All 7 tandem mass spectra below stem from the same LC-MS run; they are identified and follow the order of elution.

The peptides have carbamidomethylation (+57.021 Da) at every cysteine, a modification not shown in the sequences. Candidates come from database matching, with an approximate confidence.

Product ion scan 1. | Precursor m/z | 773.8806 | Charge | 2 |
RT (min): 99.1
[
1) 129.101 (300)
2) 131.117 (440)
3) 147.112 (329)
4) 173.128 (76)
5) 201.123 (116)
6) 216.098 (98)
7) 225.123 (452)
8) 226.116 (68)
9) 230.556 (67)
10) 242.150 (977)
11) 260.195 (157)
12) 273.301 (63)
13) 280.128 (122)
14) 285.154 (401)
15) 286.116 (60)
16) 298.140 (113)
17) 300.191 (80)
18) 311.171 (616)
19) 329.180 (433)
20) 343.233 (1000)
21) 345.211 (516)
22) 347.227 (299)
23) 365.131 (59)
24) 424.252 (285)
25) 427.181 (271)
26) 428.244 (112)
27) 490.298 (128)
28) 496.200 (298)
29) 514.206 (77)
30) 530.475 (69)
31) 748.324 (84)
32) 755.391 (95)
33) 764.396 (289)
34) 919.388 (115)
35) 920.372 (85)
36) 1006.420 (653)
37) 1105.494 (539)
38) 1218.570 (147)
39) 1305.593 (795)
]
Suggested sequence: IQSIVSGNCQDPTK
Confidence: 0.99
Alternatives: -
Intensity explained: 62%; Cleavages seen: 8 of 13; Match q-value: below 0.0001
Matched peaks: 129.101: y1-H2O | 147.112: y1 | 173.128: int SI-CO | 201.123: int SI | 216.098: int QS | 225.123: b2-NH3 | 242.150: b2 | 300.191: int SIV | 311.171: b3-H2O | 329.180: b3 | 345.211: y3 | 424.252: b4-H2O | 428.244: int QSIV | 748.324: y6 | 919.388: y8 | 1006.420: y9 | 1105.494: y10 | 1218.570: y11 | 1305.593: y12

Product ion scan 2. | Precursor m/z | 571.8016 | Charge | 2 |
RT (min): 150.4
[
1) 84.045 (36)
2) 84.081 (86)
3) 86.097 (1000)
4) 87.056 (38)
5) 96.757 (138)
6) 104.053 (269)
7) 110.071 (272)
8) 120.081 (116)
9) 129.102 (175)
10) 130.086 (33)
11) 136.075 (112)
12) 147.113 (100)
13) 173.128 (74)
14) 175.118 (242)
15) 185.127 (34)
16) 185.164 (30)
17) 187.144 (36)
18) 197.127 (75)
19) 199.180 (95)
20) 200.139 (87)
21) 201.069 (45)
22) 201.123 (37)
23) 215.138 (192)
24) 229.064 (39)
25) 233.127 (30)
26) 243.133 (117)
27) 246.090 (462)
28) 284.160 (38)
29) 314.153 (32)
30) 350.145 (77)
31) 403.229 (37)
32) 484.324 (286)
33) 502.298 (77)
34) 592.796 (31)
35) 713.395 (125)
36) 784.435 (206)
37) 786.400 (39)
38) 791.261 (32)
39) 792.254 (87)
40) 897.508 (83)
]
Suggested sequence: MNIANDPVLR
Confidence: 0.99
Alternatives: -
Intensity explained: 56%; Cleavages seen: 5 of 9; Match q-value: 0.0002
Matched peaks: 86.097: imm. L/I | 87.056: imm. N | 104.053: imm. M | 175.118: y1 | 185.127: int IA | 197.127: int PV | 229.064: b2-NH3 | 246.090: b2 | 484.324: y4 | 713.395: y6 | 784.435: y7 | 897.508: y8

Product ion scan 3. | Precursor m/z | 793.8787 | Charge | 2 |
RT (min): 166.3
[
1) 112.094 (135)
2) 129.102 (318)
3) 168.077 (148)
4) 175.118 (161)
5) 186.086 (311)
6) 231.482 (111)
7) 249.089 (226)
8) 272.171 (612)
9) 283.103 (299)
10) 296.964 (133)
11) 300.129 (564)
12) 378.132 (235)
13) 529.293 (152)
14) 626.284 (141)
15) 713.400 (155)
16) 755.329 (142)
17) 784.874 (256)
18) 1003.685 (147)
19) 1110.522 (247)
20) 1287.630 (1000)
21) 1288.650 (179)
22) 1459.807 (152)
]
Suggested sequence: QGNPSDSTSALAWPR
Confidence: 0.90
Alternatives: -
Intensity explained: 60%; Cleavages seen: 5 of 14; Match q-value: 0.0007
Matched peaks: 168.077: b2-H2O | 175.118: y1 | 186.086: b2 | 272.171: y2 | 283.103: b3-NH3 | 300.129: b3 | 713.400: y6 | 784.874: parent-H2O++ | 1287.630: y12

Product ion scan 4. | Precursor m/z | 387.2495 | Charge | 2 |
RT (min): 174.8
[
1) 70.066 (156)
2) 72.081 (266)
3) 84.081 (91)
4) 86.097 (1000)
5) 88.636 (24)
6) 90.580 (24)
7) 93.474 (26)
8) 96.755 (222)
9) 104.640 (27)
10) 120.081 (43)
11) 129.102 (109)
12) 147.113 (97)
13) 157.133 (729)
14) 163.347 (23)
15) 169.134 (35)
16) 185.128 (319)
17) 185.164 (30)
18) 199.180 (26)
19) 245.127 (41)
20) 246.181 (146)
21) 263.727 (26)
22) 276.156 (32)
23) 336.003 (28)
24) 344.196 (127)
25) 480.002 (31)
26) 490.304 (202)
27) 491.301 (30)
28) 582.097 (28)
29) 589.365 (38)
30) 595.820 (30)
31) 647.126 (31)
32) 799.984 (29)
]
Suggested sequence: AIVPFVK
Confidence: 0.90
Alternatives: -
Intensity explained: 83%; Cleavages seen: 4 of 6; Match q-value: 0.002
Matched peaks: 70.066: imm. P | 72.081: imm. V | 84.081: imm. K-NH3 | 86.097: imm. L/I | 120.081: imm. F | 129.102: y1-H2O | 147.113: y1 | 157.133: a2 | 185.128: b2 | 245.127: int PF | 246.181: y2 | 344.196: int VPF | 490.304: y4 | 589.365: y5

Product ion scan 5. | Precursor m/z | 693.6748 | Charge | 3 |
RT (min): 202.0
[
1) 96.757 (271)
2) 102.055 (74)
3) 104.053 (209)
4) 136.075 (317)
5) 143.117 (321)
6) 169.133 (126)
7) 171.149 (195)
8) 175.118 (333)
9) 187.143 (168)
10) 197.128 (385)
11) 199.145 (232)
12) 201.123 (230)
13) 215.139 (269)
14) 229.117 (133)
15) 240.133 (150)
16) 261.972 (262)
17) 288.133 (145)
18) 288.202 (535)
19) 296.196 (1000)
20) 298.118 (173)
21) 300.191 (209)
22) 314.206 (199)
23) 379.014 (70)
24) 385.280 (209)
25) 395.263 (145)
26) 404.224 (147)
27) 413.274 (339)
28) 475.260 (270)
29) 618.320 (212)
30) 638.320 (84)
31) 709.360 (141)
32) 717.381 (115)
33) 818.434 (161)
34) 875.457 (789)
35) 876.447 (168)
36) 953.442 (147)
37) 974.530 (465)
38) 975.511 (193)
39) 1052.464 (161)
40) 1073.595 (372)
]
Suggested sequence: GLSATDIQQINNDAYAASAR
Confidence: 0.90
Alternatives: -
Intensity explained: 19%; Cleavages seen: 6 of 19; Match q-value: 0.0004
Matched peaks: 136.075: imm. Y | 143.117: a2 | 175.118: y1 | 240.133: b3-H2O | 404.224: y4 | 475.260: y5 | 638.320: y6 | 709.360: y7 | 1052.464: y10
Another precursor seems to contribute: ITVVVGTVTNDIR, 2+, precursor 693.90. Ions: 215.139: b2 | 288.202: y2 | 314.206: b3 | 413.274: b4 | 618.320: y5 | 717.381: y6 | 818.434: y7 | 875.457: y8 | 1073.595: y10

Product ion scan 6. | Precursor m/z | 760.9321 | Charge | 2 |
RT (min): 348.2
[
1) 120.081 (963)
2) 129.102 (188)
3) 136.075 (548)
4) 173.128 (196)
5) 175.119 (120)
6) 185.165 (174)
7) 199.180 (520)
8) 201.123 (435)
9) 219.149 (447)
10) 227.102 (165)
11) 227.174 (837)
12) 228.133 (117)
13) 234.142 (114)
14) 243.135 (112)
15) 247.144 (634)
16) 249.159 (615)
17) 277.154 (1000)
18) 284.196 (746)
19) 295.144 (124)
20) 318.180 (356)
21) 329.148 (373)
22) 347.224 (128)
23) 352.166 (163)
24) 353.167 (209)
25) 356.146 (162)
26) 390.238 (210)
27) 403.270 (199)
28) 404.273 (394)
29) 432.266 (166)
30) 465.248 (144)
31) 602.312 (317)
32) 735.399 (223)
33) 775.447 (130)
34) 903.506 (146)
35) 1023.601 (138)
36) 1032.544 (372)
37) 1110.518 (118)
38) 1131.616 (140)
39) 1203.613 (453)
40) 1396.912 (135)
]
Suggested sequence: IYLVEGAVSDLITK
Confidence: 0.90
Alternatives: -
Intensity explained: 27%; Cleavages seen: 5 of 13; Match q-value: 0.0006
Matched peaks: 129.102: y1-H2O | 136.075: imm. Y | 228.133: int GAV | 249.159: a2 | 277.154: b2 | 390.238: b3 | 775.447: y7 | 903.506: y9 | 1032.544: y10 | 1131.616: y11

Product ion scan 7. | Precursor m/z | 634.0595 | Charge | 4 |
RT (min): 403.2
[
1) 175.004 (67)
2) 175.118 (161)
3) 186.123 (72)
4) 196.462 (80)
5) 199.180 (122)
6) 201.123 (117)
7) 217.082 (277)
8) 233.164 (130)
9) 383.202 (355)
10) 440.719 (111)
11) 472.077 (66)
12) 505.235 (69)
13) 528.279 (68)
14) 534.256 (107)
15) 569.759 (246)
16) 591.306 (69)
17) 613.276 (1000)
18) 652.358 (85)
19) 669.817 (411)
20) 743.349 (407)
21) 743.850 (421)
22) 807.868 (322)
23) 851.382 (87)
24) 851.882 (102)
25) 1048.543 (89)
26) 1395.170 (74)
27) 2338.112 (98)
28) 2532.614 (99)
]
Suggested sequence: GKIYEQLSEFISEEDREAFSR
Confidence: 0.99
Alternatives: -
Intensity explained: 83%; Cleavages seen: 12 of 20; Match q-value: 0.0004
Matched peaks: 175.118: y1 | 186.123: b2 | 201.123: int LS | 217.082: int SE | 383.202: y6++ | 440.719: y7++ | 505.235: y8++ | 534.256: int IYEQ | 569.759: y9++ | 591.306: b5 | 613.276: y10++ | 669.817: y11++ | 743.349: y12++ | 743.850: y12++ 13C | 807.868: y13++ | 851.382: y14++ | 851.882: y14++ 13C | 1048.543: b9

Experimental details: Sample origin: Trichoplax sp. H2. Sample details: material: whole animals. Cleavage enzyme: trypsin. Note that the data were acquired on Q Exactive with HCD fragmentation.